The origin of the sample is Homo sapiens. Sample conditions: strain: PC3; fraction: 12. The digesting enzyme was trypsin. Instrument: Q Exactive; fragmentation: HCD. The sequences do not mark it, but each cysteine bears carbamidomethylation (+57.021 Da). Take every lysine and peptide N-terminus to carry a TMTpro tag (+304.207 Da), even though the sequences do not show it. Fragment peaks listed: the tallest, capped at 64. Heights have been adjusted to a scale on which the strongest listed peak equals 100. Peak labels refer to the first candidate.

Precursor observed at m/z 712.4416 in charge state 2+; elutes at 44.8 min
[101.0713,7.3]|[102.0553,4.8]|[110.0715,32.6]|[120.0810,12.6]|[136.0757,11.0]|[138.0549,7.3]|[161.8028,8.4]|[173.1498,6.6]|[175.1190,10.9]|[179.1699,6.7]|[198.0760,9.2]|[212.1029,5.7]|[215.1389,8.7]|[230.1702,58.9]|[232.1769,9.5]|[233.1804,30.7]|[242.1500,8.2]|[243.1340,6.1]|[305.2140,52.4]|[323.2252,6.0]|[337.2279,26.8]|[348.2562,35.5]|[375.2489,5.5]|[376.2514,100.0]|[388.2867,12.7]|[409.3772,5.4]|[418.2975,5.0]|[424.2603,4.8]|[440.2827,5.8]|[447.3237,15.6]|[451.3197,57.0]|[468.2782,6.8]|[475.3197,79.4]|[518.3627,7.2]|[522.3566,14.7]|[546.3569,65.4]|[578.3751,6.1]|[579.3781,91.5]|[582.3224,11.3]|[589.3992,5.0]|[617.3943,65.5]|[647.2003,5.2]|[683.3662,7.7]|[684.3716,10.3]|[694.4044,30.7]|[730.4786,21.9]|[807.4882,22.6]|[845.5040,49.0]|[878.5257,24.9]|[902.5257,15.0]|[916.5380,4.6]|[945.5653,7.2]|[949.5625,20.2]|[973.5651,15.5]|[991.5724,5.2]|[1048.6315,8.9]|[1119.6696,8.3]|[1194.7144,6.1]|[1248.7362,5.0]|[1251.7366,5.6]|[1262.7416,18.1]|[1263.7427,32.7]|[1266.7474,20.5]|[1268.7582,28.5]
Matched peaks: 376.2514 (b(1)), 579.3781 (y(3)), 475.3197 (b(2)), 617.3943 (b(4)), 546.3569 (b(3)), 451.3197 (y(1)), 305.2140 (intact tag), 845.5040 (b(6)), 348.2562 (a(1)), 694.4044 (y(4)), 878.5257 (y(6)), 807.4882 (y(5)), 730.4786 (b(5)), 949.5625 (y(7)), 447.3237 (a(2)), 973.5651 (b(8)), 902.5257 (b(7)), 522.3566 (y(2)), 1048.6315 (y(8)), 242.1500 (int(VAA)), 945.5653 (a(8)), 518.3627 (a(3)), 589.3992 (a(4))
Potential peptides:
* AVAALDGAK	0.99
PTMs: only the fixed ones | Calculated mass: 1422.8692 Da | Mass error: -0.4 ppm | Matched intensity: 62% | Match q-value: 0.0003 | Protein: Cystathionine gamma-lyase (CTH, P32929) | Location: 74-82 | Neutral mass: 1422.869 Da